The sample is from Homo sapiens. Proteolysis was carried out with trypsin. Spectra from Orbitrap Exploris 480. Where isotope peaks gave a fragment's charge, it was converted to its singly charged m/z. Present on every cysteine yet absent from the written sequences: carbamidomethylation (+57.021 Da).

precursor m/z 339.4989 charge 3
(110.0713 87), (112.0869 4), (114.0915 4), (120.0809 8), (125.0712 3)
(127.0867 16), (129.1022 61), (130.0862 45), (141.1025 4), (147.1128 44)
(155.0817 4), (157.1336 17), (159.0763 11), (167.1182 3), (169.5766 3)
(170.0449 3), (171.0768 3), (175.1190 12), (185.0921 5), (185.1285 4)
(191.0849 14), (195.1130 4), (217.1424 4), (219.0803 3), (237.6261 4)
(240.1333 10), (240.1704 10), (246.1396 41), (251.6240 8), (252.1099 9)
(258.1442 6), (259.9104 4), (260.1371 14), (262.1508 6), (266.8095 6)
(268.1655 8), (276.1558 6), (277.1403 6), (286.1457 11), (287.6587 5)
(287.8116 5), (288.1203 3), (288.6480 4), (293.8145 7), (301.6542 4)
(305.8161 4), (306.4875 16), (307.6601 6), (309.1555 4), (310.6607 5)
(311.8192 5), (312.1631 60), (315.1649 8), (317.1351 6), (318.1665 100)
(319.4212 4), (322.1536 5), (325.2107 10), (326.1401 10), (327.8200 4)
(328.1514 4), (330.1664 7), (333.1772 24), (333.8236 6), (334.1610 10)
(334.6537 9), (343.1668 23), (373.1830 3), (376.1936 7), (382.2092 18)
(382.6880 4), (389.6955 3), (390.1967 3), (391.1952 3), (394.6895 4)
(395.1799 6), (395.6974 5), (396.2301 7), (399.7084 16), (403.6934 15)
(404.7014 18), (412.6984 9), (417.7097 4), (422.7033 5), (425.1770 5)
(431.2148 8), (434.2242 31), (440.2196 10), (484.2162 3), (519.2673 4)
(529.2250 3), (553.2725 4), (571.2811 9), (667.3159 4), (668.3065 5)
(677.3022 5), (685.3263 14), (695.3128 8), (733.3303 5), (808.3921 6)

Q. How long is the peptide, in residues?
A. It has 9 residues.

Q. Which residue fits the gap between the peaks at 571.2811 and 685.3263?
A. The two peaks differ by 114.0452; this matches asparagine (N), residue mass 114.0429.

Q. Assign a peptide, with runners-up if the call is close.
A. M[Oxidation]AINHTGEK
Confidence in the match: confident

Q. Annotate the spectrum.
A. imm(H) (110.0713); y1-H2O+ (129.1022); y1-NH3+ (130.0862); y1+ (147.1128); b2-CH4SO+ (155.0817); a2+ (191.0849); b2+ (219.0803); y2-H2O+ (258.1442); y7+++ (266.8095); b3-CH4SO+ (268.1655); y2+ (276.1558); y5-H2O++ (277.1403); y5++ (286.1457); TGE internal (288.1203); y3-H2O+ (315.1649); prec-CH4SO+++ (318.1665); y3+ (333.1772); prec-NH3+++ (333.8236); y6-H2O++ (334.1610); y6-NH3++ (334.6537); y6++ (343.1668); b4-CH4SO+ (382.2092); y7-NH3++ (391.1952); y7++ (399.7084); HTGE internal (425.1770); y4+ (434.2242); b5-CH4SO+ (519.2673); y5-H2O+ (553.2725); y5+ (571.2811); y6-H2O+ (667.3159); y6-NH3+ (668.3065); y6+ (685.3263)